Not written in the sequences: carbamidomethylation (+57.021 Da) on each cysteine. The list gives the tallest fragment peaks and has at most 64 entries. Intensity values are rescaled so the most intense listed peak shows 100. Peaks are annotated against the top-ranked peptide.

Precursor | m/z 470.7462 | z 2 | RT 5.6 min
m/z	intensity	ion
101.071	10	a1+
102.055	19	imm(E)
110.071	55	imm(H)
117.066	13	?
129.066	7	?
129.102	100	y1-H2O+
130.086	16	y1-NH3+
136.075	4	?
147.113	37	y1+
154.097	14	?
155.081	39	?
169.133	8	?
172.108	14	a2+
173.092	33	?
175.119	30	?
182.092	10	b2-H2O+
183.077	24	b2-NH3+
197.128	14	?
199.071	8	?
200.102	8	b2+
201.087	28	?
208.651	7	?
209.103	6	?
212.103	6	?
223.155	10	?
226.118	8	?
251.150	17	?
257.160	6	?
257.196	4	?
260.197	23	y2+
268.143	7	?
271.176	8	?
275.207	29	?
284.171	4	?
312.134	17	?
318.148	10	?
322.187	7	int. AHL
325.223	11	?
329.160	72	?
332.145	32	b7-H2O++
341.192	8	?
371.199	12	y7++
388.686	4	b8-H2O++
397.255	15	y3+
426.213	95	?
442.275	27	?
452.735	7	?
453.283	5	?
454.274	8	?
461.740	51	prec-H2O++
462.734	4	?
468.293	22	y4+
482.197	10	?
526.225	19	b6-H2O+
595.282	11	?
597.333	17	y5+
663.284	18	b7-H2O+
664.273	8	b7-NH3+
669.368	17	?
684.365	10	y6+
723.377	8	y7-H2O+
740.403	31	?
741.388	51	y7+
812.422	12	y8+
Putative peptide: QAGSEAHLK (prob. 99%)
Theoretical neutral mass: 939.4774 Da; Intensity explained: 48%; Bond coverage: 8 of 8; Protein's organism: Homo sapiens; Precursor neutral mass: 939.478 Da

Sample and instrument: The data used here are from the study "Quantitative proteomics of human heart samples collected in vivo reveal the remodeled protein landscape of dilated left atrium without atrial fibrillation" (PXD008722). The biological source of the sample is Homo sapiens. Conditions of this sample: material: right atrium biopsy; clinical group: mitral valve regurgitation; fraction: 5. Digestion enzyme: trypsin. Instrument: Q Exactive (fragmentation by HCD).